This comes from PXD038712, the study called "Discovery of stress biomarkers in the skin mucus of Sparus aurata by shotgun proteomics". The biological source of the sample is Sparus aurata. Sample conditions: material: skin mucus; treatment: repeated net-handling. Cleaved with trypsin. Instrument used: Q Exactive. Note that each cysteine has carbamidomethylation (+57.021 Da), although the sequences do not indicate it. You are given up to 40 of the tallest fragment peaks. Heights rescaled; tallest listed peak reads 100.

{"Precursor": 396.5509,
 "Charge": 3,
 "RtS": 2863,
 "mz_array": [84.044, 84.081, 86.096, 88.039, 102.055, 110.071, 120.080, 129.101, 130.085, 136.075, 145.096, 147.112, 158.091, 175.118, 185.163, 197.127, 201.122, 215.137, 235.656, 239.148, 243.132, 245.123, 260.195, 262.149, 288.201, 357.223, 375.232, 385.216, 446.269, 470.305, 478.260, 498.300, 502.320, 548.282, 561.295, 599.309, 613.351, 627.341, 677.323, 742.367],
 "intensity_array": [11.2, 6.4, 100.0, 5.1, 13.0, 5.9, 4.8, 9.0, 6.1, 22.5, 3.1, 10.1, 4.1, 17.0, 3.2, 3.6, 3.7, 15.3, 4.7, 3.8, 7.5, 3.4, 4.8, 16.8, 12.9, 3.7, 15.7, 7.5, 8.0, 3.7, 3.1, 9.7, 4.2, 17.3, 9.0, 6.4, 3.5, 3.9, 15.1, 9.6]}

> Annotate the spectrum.
y1+ 175.118
y2+ 262.149
y3+ 375.232
y4+ 446.269
y5+ 561.295
b3+ 385.216
b4+ 498.300
b5+ 627.341
b6+ 742.367
y1-NH3+ 158.091
y2-NH3+ 245.123
b2-NH3+ 239.148
b2-NH3++ 120.080
a3+ 357.223
a4+ 470.305
int LS 201.122
int EL-CO 215.137
int EL 243.132
E-H2O immonium 84.044
L/I immonium 86.096
D immonium 88.039
E immonium 102.055

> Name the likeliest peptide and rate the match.
- VRELEDALSR (very strong)

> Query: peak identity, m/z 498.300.
The signal at m/z 498.300 corresponds to b4+, namely the first 4 residues (VREL), charge 1+.

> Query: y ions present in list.
y1, y2, y3, y4 and y5.